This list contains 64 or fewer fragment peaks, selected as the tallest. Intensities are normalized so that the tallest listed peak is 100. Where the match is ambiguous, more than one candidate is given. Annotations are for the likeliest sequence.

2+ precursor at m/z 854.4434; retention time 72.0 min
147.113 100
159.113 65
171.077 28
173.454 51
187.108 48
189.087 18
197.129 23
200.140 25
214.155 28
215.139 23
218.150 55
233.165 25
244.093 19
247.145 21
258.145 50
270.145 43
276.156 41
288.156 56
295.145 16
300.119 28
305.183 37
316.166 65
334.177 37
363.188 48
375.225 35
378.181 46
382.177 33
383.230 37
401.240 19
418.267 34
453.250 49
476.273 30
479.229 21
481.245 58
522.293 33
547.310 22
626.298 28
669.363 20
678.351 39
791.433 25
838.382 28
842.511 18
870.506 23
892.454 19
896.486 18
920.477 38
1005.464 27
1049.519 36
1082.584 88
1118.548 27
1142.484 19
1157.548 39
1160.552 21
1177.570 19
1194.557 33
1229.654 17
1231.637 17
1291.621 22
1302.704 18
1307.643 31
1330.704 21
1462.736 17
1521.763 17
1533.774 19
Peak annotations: 147.113: y1 +K; 218.150: y2 +A; 378.181: y3 +C(cam); 479.229: y4 +T; 626.298: y5 +F; 838.382: y7 +PD; 1194.557: y10 +ARE; 1307.643: y11 +I; 1521.763: y13 +TI; 187.108: b2 +SV; 288.156: b3 +T; 401.240: b4 +I; 870.506: b8; 1082.584: b10 +PD; 1229.654: b11 +F; 1330.704: b12 +T; 200.140: y2-H2O; 270.145: b3-H2O; 383.230: b4-H2O; 159.113: a2; 842.511: a8; 1302.704: a12
Top candidate: SVTIIAREPDFTC(cam)AK (high, 99%)
PTMs: carbamidomethylation on C13
Molecular formula: C74H122N20O24S
Mass error: +3.6 ppm
Matched intensity: 40%
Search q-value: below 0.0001
Source protein: Putative alkyl hydroperoxide reductase F subunit (trxB, D5RDF1)
Measured neutral mass: 1706.872 Da
Likely co-fragmented peptide: TSETNQEEIMELSAK, 2+, precursor 855.40. Ions: 189.087: b2; 305.183: y3; 418.267: y4; 547.310: y5; 678.351: y6; 791.433: y7; 920.477: y8; 1049.519: y9; 1291.621: y11

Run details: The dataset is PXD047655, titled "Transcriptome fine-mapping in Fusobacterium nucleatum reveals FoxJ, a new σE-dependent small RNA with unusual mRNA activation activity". Taxonomy: Fusobacterium nucleatum subsp. nucleatum ATCC 23726. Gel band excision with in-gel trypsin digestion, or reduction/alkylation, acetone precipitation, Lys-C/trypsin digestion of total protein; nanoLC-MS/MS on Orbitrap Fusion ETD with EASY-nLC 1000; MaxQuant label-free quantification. Sample conditions: strain: ATCC 23726; material: cells; genome: NZ_CP028109.1. Cleavage enzyme: trypsin. The measurements used Orbitrap Fusion as the mass spectrometer and HCD for fragmentation.